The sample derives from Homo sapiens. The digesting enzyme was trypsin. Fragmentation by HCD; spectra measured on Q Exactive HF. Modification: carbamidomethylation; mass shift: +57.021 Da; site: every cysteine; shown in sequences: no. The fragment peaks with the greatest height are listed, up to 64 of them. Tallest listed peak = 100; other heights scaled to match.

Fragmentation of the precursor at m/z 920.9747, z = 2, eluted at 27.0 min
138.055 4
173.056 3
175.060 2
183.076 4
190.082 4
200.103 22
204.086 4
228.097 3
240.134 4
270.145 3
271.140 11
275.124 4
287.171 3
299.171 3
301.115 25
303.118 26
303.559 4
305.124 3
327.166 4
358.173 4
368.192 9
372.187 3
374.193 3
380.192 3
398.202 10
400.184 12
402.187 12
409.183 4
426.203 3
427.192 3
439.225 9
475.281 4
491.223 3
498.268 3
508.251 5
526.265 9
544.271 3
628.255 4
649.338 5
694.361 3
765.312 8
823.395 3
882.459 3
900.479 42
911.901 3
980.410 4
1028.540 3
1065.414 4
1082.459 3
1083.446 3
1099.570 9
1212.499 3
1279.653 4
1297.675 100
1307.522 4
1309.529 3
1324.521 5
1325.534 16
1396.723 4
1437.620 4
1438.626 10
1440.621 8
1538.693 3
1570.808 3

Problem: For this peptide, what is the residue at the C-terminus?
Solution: K, that is, lysine.

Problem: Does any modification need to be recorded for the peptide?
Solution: No, nothing to report.

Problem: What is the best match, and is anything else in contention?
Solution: AQASSVPTAQPQAEGSLAK
Certainty: 99%

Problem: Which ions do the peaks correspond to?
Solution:
y5 475.281
y9 900.479
y10 1028.540
y11 1099.570
y13 1297.675
y13++ 649.338
y14 1396.723
y16 1570.808
b2 200.103
b3 271.140
b4 358.173
b6 544.271
y9-H2O 882.459
y13-H2O 1279.653
b2-NH3 183.076
b5-H2O 427.192
b6-H2O 526.265
int(PTA) 270.145
int(PTAQ) 398.202

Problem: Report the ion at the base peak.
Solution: That's y13 at m/z 1297.675, in other words the last 13 residues (PTAQPQAEGSLAK), charge 1+.

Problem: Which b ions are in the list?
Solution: b2, b3, b4 and b6.

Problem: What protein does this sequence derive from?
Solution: Immunoglobulin delta heavy chain (P0DOX3), residues 235 to 253 (shared; other genes: 1).

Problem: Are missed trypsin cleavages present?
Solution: Missed sites: 0.